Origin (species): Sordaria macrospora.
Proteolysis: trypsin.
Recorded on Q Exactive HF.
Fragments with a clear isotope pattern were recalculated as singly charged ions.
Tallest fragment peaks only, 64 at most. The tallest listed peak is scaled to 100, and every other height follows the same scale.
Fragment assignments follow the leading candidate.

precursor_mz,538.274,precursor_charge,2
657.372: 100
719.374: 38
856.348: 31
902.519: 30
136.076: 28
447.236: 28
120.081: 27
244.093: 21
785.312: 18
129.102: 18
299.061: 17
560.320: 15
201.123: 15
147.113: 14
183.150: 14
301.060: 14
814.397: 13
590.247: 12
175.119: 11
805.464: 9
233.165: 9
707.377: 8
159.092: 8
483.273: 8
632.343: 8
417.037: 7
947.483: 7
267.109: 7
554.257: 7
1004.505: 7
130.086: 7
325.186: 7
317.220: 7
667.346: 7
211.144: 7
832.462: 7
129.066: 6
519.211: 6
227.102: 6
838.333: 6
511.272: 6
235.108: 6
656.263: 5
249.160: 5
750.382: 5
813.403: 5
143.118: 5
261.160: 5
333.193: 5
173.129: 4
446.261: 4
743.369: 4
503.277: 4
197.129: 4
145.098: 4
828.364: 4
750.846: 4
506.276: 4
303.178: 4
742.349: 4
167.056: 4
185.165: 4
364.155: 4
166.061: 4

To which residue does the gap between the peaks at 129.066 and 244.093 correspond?
The gap equals 115.027 and corresponds to aspartate (D), which has a residue mass of 115.027.

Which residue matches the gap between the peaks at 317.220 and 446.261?
The step is 129.041; glutamate (E) has residue mass 129.043 and matches it.

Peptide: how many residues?
10 residues long.

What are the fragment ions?
147.113 is y1, 317.220 is y3, 446.261 is y4, 632.343 is y5, 719.374 is y6, 832.462 is y7, 947.483 is y8, 1004.505 is y9, 129.066 is b2, 244.093 is b3, 129.102 is y1-H2O, 130.086 is y1-NH3, 159.092 is imm. W

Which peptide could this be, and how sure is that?
AGDISWEGLK
Confidence: near certain
Competing matches: nothing close